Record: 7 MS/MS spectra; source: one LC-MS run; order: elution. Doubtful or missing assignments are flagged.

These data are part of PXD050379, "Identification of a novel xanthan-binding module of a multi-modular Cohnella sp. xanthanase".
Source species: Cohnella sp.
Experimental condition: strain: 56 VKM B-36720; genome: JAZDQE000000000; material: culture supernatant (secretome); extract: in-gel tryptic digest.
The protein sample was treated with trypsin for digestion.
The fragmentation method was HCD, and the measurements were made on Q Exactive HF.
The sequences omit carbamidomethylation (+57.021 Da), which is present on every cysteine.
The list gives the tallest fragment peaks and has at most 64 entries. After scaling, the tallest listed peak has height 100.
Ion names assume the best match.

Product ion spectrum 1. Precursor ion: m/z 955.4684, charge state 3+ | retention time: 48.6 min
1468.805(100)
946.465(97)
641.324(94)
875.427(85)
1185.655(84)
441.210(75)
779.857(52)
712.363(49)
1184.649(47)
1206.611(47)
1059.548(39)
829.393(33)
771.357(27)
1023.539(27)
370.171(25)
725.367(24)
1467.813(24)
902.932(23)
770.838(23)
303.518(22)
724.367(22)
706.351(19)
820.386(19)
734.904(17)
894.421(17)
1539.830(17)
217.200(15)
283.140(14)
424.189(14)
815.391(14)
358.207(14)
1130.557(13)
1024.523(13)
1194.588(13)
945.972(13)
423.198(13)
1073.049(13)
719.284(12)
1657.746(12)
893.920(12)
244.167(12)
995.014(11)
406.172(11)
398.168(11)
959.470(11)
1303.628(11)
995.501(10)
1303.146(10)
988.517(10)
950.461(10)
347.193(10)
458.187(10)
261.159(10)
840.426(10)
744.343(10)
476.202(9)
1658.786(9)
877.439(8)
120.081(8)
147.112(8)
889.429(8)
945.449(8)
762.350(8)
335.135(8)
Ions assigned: y9 (946.465), y6 (641.324), y8 (875.427), b16²⁺ (779.857), y7 (712.363), y11 (1206.611), y10 (1059.548), b17²⁺ (829.393), b16-NH3²⁺ (771.357), y20²⁺ (1023.539), b18²⁺ (902.932), b16-H2O²⁺ (770.838), b17-H2O²⁺ (820.386), b18-NH3²⁺ (894.421), internal PAN (283.140), y22²⁺ (1130.557), y23²⁺ (1194.588), y21²⁺ (1073.049), b7 (719.284), b17 (1657.746), b18-H2O²⁺ (893.920), y2 (244.167), y19²⁺ (995.014), internal PAND (398.168), b19²⁺ (959.470), b19-H2O²⁺ (950.461), b5-H2O (458.187), internal FI (261.159), b15²⁺ (744.343), b5 (476.202), Imm-F (120.081), y1 (147.112)
Putative peptide: TGTSEQDVGGGRVENAVFIAYAPANDPK picked at isotope +1
Probability: 0.98
Other contenders: none in contention

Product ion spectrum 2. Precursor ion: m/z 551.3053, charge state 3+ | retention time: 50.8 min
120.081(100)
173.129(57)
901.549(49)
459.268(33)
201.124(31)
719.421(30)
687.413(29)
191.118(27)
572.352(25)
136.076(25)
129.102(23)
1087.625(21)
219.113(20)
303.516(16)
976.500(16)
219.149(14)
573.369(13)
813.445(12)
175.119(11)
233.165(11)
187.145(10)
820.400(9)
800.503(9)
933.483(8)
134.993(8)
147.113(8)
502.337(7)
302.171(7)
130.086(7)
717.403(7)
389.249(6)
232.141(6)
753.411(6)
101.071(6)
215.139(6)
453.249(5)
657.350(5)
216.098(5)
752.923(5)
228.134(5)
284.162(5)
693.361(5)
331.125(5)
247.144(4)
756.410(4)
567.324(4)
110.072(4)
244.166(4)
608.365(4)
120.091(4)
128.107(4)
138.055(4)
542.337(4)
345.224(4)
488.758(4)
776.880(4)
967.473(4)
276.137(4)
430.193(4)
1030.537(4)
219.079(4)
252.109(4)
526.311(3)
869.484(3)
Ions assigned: no ion series assigned
Putative peptide: unknown

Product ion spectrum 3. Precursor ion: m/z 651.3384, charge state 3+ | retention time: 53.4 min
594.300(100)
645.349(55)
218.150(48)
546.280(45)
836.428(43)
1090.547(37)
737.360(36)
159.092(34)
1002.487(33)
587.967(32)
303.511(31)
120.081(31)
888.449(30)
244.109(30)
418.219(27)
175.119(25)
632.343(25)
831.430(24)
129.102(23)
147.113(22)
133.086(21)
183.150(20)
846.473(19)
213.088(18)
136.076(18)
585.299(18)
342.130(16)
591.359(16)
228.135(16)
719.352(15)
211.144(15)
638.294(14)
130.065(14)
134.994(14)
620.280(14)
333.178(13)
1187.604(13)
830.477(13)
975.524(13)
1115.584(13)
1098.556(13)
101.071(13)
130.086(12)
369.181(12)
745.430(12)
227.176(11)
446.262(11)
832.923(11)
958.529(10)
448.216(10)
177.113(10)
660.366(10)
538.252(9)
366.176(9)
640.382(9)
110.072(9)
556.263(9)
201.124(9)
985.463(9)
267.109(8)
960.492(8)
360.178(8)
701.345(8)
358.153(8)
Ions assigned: y5 (645.349), y4 (546.280), b8 (836.428), b7 (737.360), Imm-W (159.092), y8 (1002.487), y7 (888.449), y3 (418.219), y1 (175.119), y6 (831.430), b7-H2O (719.352), b6 (638.294), b6-H2O (620.280), y9 (1115.584), y9-NH3 (1098.556), Imm-Q (101.071), b7²⁺ (369.181), b3 (366.176), Imm-H (110.072), y8-NH3 (985.463), b2 (267.109), b7-H2O²⁺ (360.178), internal NGW (358.153)
Putative peptide: EHVGQSVVLNGWVQGWR picked at isotope +1
Probability: 0.98
Other contenders: none in contention

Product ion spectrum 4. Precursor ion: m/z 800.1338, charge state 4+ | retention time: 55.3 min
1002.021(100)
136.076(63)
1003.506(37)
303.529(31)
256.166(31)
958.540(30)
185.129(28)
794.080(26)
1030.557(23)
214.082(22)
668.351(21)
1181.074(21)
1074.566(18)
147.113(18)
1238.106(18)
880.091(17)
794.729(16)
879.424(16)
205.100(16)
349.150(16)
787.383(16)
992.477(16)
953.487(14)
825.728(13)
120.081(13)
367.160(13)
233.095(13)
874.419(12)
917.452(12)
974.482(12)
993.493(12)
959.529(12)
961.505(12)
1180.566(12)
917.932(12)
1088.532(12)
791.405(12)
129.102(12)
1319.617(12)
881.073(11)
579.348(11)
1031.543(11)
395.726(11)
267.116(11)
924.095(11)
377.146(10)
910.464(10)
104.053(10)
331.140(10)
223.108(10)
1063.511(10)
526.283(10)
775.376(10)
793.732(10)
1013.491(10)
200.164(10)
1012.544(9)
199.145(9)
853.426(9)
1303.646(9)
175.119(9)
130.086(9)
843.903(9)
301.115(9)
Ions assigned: Imm-Y (136.076), b3 (256.166), b2 (185.129), y24²⁺ M+1 (1181.074), y25²⁺ (1238.106), y26³⁺ (880.091), y7 (879.424), y24³⁺ (787.383), y25³⁺ (825.728), Imm-F (120.081), y18²⁺ (917.452), y24²⁺ (1180.566), y26²⁺ (1319.617), Imm-M (104.053), y16²⁺ (775.376), y1 (175.119), y17²⁺ (843.903), internal DGGA (301.115)
Putative peptide: LAAATMYDGGADIIFHAAGGSGNGVFNEAKDR picked at isotope +1
Probability: 0.85
Other contenders: another sequence or form (prob. 0.15)

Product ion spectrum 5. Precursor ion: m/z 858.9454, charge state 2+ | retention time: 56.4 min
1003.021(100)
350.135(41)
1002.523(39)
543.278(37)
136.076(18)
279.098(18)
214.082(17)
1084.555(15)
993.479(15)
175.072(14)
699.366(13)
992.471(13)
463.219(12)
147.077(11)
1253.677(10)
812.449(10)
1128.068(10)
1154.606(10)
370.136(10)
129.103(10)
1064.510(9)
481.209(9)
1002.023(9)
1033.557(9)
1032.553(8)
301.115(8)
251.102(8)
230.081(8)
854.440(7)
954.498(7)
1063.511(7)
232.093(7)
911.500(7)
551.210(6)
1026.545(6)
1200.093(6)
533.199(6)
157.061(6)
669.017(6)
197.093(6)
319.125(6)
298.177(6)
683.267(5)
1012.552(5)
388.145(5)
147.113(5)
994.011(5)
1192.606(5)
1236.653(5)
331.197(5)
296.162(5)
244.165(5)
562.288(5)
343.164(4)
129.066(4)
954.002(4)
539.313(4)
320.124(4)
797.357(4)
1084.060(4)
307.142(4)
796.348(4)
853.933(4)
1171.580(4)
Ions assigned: b3 (350.135), y5 (543.278), Imm-Y (136.076), b2 (279.098), y7 (699.366), b4 (463.219), y12 (1253.677), y8 (812.449), y11 (1154.606), y1-H2O (129.103), a2 (251.102), y10 (1026.545), y1 (147.113), y12-NH3 (1236.653), y3 (331.197), y2 (244.165), b5 (562.288), internal VQD (343.164)
Putative peptide: DYAIVQDVIGVPDSPK picked at isotope +1
Probability: 0.99
Other contenders: none in contention

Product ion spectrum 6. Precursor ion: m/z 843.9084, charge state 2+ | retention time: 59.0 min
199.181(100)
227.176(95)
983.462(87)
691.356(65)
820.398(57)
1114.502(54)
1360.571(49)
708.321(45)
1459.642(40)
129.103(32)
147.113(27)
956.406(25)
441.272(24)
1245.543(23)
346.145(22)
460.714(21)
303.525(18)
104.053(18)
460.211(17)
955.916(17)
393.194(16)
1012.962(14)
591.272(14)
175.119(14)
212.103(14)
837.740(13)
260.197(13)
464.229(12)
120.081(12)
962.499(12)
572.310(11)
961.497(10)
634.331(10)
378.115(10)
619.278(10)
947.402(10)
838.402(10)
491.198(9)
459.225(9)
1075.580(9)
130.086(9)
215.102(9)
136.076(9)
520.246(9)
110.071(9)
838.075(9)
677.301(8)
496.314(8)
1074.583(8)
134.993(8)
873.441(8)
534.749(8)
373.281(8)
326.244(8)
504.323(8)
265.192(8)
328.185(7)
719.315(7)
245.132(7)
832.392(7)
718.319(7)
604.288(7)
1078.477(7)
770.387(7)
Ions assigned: a2 (199.181), b2 (227.176), y9 (983.462), y7 (691.356), y8 (820.398), y10 (1114.502), y12 (1360.571), y13 (1459.642), b4 (441.272), y11 (1245.543), internal VDM (346.145), Imm-M (104.053), y3 (393.194), y1 (175.119), y4 (464.229), b5 (572.310), y6 (634.331), internal DMM (378.115), internal IVDM (459.225), internal VD (215.102), Imm-Y (136.076), b3 (326.244), internal IVD (328.185)
Putative peptide: LIVDMMYEGGLASMR picked at isotope +1
Probability: 0.99
Other contenders: none in contention

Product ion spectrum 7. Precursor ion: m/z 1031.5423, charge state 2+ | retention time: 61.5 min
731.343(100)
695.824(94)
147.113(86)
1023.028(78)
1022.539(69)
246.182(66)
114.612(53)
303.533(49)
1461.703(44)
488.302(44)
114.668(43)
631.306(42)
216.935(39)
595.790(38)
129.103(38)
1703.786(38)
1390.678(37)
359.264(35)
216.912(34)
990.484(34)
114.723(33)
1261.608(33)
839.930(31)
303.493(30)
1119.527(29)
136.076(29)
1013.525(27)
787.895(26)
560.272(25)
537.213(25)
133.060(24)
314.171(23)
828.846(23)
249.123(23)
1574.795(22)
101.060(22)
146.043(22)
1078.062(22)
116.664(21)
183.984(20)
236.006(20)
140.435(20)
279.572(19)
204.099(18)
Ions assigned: no ion series assigned
Putative peptide: not identified